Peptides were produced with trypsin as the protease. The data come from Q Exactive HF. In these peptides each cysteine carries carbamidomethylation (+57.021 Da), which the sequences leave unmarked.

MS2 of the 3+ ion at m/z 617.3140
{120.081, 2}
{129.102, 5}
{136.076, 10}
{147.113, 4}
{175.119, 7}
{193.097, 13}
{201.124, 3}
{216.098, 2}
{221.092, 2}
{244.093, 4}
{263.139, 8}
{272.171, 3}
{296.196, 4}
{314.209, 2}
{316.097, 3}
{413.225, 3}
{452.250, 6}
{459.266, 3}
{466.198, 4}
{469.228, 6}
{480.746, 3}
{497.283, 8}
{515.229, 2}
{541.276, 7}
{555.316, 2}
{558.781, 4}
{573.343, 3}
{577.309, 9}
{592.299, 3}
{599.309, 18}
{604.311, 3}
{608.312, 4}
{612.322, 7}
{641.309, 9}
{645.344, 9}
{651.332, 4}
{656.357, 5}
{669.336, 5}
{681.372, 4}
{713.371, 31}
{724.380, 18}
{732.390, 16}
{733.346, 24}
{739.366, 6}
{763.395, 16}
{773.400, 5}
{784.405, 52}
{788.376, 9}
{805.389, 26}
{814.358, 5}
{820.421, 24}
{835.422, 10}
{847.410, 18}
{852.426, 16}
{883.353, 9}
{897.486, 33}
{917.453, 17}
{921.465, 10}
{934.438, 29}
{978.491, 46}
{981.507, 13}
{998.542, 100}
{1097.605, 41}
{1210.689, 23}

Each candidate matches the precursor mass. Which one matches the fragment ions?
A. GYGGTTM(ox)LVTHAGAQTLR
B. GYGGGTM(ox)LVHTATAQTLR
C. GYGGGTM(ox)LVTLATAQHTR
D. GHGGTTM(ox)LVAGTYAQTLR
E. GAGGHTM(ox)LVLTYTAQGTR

Final answer: C, GYGGGTM(ox)LVTLATAQHTR. How many b and y ions match? 2 for A, 5 for B, 10 for C, 1 for D and 1 for E.

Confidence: 99%
Annotated peaks: 998.542 [y9+], 784.405 [y7+], 1097.605 [y10+], 897.486 [y8+], 713.371 [y6+], 1210.689 [y11+], 193.097 [a2+], 981.507 [y9-NH3+], 136.076 [immonium Y], 612.322 [y5+], 175.119 [y1+], 296.196 [int LVT-H2O], 413.225 [y3+], 201.124 [int VT], 216.098 [int GGT], 221.092 [b2+], 314.209 [int LVT]